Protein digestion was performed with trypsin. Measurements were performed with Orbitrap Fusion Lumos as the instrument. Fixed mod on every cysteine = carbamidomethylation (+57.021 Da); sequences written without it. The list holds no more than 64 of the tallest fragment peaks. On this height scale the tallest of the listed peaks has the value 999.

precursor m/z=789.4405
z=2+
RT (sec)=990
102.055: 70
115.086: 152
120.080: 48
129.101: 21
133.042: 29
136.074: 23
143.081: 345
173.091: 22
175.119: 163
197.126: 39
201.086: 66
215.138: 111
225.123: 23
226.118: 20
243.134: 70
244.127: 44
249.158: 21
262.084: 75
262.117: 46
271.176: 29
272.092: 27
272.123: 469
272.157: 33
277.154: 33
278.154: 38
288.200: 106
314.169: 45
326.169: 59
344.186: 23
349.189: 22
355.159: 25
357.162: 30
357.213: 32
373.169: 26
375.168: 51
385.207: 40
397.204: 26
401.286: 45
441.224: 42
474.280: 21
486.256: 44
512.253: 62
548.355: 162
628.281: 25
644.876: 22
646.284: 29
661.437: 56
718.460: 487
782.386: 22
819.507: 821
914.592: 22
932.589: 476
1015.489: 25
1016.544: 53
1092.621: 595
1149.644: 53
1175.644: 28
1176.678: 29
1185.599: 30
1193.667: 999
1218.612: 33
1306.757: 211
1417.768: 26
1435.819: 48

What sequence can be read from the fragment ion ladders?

A neutral mass of 1576.866 Da follows from the precursor at m/z 789.4405 with charge 2+.

The y ladder begins at 19.018 (water plus a proton) and is read from the C-terminus:
y1 175.119: +156.101 = R
y2 288.200: +113.081 = L/I
y3 401.286: +113.086 = L/I
y4 548.355: +147.069 = F
y5 661.437: +113.082 = L/I
y6 718.460: +57.023 = G
y7 819.507: +101.047 = T
y8 932.589: +113.082 = L/I
y9 1092.621: +160.032 = C(+57.02)
y10 1193.667: +101.046 = T
y11 1306.757: +113.090 = L/I
Last y -> MH+ (whole peptide): 271.12 = possibly D + R (order not shown)

b ions in order from the N-terminus, measured from a proton (1.007):
b2 143.081: +142.074 = possibly A + A
b3 272.123: +129.042 = E
b4 385.207: +113.084 = L/I
b5 486.256: +101.049 = T
b6 646.284: +160.028 = C(+57.02)

These steps get as far as [gap 142.074]ELTCLTGLFLLR, leaving the gaps open. Read L as L or I.

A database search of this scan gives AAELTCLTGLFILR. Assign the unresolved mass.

142.074 = AA (calculated 142.074)
The whole peptide comes to 1576.865 Da, against 1576.866 measured.

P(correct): 0.99
Ion assignments:
1193.667: y10
819.507: y7
1092.621: y9
718.460: y6
932.589: y8
272.123: b3
143.081: b2
1306.757: y11
175.119: y1
548.355: y4
115.086: a2
215.138: internal LT
288.200: y2
262.084: internal TC
102.055: immonium E
243.134: internal EL
201.086: internal AE
661.437: y5
375.168: internal LTC
120.080: immonium F
314.169: internal AEL
401.286: y3
486.256: b5
244.127: a3
385.207: b4
197.126: internal LT-H2O
357.213: a4
271.176: y2-NH3
646.284: b6
133.042: immonium C(cam)
628.281: b6-H2O
225.123: internal EL-H2O
173.091: internal AE-CO
644.876: y11-H2O(2+)